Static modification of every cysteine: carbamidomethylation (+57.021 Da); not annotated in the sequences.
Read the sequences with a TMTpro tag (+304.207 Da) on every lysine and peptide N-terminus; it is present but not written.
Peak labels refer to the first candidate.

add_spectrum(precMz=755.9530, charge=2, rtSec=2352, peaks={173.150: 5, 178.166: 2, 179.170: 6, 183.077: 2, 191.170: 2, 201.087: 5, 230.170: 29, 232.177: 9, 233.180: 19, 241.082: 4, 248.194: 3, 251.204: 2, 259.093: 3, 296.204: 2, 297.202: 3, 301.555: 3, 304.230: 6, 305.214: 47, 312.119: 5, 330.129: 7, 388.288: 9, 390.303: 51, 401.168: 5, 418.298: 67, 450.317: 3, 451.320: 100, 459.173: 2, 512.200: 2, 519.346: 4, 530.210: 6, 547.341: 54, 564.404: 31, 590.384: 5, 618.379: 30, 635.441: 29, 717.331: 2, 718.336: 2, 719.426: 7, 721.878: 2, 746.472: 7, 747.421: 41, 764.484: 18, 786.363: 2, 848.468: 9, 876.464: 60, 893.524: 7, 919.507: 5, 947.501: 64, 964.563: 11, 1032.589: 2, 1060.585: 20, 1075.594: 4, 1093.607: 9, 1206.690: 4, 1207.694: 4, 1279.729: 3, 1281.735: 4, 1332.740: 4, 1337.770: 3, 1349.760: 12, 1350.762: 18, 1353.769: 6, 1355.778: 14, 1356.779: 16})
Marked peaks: [(451.320, "y1"), (564.404, "y2"), (635.441, "y3"), (764.484, "y4"), (893.524, "y5"), (964.563, "y6"), (1093.607, "y7"), (418.298, "b1"), (547.341, "b2"), (618.379, "b3"), (747.421, "b4"), (876.464, "b5"), (947.501, "b6"), (1060.585, "b7"), (746.472, "y4-H2O"), (1075.594, "y7-H2O"), (390.303, "a1"), (519.346, "a2"), (590.384, "a3"), (719.426, "a4"), (848.468, "a5"), (919.507, "a6"), (1032.589, "a7"), (183.077, "int. EA-H2O"), (201.087, "int. EA"), (241.082, "int. EE-H2O"), (259.093, "int. EE"), (312.119, "int. EAE-H2O"), (330.129, "int. EAE"), (401.168, "int. AEEA"), (459.173, "int. EAEE"), (305.214, "cleaved tag")]
Putative IDs:
#1 IEAEEAIK	confident
Chemical formula: C55[13C]14H117N11[15N]4O21; Monoisotopic mass: 1509.8900 Da; Backbone bonds with an ion: 7 of 7; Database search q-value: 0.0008; Precursor neutral mass: 1509.891 Da

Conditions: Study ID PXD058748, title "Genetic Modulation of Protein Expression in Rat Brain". The biological source of the sample is Rattus norvegicus. Recorded for this sample: material: whole brain. The peptides come from proteins digested with trypsin. Which instrument and fragmentation? Orbitrap Fusion and HCD.